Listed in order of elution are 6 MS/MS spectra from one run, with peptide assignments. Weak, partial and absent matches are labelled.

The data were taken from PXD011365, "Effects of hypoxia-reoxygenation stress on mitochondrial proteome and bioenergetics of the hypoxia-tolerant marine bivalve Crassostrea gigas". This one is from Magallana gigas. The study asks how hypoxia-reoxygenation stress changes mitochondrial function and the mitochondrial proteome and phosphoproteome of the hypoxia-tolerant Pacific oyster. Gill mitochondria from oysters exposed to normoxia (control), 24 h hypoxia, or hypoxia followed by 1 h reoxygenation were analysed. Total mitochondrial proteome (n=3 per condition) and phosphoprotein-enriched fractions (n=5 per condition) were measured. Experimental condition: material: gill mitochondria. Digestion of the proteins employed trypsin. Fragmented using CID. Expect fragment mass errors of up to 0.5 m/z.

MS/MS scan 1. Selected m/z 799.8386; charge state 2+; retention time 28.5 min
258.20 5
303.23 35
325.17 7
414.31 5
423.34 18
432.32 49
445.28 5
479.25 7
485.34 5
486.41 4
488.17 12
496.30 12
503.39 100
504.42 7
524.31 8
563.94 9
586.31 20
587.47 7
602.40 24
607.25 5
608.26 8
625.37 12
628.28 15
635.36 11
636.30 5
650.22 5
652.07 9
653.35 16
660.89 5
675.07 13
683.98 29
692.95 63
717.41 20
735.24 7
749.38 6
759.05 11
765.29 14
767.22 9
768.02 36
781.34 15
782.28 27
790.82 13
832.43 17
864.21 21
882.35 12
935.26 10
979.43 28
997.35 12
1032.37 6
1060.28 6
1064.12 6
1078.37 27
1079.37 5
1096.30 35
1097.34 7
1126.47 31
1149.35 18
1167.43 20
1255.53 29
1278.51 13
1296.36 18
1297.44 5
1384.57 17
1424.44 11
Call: TIEEM[Oxidation]M[Oxidation]DDVAEQR [99%]
Mass error: +1.7 ppm; Explained intensity: 61%; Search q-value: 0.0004; Measured neutral mass: 1597.663 Da
Identified fragments: y2 303.23; y3 432.32; y4 503.39; y5 602.40; y6 717.41; y7 832.43; y9 1126.47; y9++ 563.94; y10 1255.53; y10++ 628.28; y11 1384.57; y11++ 692.95; b6 767.22; b7 882.35; b8 997.35; b9 1096.30; b10 1167.43; y3-H2O 414.31; y4-H2O 485.34; y11-H2O++ 683.98; b9-H2O 1078.37; b11-H2O 1278.51; a4 445.28; y8 or b8-H2O 979.43; precursor-H2O++ 790.82; y4 iso1 504.42; b9-H2O iso1 1079.37; b9 iso1 1097.34

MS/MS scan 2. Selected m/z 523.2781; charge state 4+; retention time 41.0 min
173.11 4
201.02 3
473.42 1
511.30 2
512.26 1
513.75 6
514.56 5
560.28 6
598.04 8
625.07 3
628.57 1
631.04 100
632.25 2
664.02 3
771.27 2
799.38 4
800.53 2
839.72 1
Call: TVVIHADVDDLGKGGHELSK [90%]
Mass error: +1.4 ppm; Explained intensity: 85%; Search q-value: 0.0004; Measured neutral mass: 2089.083 Da
Identified fragments: y10++ 513.75; y16+++ 560.28; y17+++ 598.04; y18+++ 631.04; y19+++ 664.02; b2 201.02; a2 173.11

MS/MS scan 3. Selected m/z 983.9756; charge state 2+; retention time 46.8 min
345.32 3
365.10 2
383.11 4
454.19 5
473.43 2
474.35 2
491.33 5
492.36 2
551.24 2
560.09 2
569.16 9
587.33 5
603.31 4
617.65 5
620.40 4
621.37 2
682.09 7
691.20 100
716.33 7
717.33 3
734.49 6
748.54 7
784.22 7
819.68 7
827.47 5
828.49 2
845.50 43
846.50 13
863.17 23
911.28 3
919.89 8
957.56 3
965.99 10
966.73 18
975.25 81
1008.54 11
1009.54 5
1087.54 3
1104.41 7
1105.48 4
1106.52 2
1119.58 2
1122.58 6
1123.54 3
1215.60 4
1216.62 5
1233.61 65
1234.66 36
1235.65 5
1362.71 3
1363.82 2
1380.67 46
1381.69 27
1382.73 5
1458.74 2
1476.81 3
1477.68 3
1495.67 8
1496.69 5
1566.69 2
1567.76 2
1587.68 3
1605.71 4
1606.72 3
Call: EISAADFPQYPKEEQSK [99%]
Mass error: +2.4 ppm; Explained intensity: 86%; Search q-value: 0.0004; Measured neutral mass: 1965.937 Da
Identified fragments: y4 491.33; y5 620.40; y7 845.50; y8 1008.54; y10 1233.61; y11 1380.67; y11++ 691.20; y12 1495.67; y13 1566.69; y14++ 819.68; y15++ 863.17; y16++ 919.89; b6 587.33; b7 734.49; b10 1122.58; b13 1476.81; b14 1605.71; y3-NH3 345.32; y4-H2O 473.43; y5-NH3 603.31; y7-H2O 827.47; y9-NH3 1119.58; y10-H2O 1215.60; y10-NH3 1216.62; y11-H2O 1362.71; y12-H2O 1477.68; b4-H2O 383.11; b5-H2O 454.19; b7-H2O 716.33; b10-H2O 1104.41; b13-H2O 1458.74; b14-H2O 1587.68; y9++ or b6-H2O 569.16; precursor-H2O++ 975.25; b7-H2O iso1 717.33; y7 iso1 846.50; y8 iso1 1009.54; b10 iso1 1123.54; y10 iso1 1234.66; y11 iso1 1381.69; y12 iso1 1496.69; y13 iso1 1567.76; b14 iso1 1606.72

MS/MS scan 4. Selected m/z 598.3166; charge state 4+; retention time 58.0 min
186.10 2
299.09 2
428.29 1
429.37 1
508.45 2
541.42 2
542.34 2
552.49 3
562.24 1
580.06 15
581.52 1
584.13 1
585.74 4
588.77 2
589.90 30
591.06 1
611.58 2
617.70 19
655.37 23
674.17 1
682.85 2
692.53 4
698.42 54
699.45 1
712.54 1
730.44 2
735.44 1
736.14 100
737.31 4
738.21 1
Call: GQLELINTVEHFNQKPHVMR [90%]
Mass error: +2.0 ppm; Explained intensity: 75%; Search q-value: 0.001; Measured neutral mass: 2389.237 Da
Identified fragments: y14+++ 580.06; y16+++ 655.37; y17+++ 698.42; y18+++ 736.14; b2 186.10; b5 541.42; y15+++ or b11++ 617.70

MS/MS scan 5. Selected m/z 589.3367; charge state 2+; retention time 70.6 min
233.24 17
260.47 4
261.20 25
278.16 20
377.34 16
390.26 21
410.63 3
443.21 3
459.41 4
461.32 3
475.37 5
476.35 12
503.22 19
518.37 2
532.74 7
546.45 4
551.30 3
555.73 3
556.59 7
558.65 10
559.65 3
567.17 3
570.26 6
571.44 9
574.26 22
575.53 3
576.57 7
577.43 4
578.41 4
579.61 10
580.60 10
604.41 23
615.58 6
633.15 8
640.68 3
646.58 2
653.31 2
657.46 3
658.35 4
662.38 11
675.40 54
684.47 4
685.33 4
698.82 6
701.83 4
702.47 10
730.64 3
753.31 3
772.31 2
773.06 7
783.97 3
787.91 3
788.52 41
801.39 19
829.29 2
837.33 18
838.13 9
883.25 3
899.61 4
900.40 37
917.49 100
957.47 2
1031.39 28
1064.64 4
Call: LFELAQVVMK [99%]
Mass error: +1.0 ppm; Explained intensity: 70%; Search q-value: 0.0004; Measured neutral mass: 1176.659 Da
Identified fragments: y2 278.16; y3 377.34; y4 476.35; y5 604.41; y6 675.40; y7 788.52; y8 917.49; y9 1064.64; b2 261.20; b3 390.26; b4 503.22; b5 574.26; b6 702.47; b7 801.39; b8 900.40; b9 1031.39; y6-NH3 658.35; y8-H2O 899.61; b6-H2O 684.47; b6-NH3 685.33; a2 233.24; a4 475.37

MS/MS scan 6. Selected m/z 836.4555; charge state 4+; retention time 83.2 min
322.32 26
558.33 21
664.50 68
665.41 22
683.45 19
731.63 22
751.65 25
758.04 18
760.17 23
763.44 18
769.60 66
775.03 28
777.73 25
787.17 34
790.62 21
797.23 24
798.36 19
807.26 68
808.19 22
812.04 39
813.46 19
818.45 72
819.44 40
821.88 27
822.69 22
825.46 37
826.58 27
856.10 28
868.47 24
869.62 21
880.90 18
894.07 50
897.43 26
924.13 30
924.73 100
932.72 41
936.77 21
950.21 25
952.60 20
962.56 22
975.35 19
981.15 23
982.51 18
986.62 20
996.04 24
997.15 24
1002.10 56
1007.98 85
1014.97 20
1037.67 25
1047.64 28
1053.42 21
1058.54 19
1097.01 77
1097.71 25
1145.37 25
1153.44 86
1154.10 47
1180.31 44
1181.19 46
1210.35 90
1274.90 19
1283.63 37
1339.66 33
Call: no reliable match
Measured neutral mass: 3341.793 Da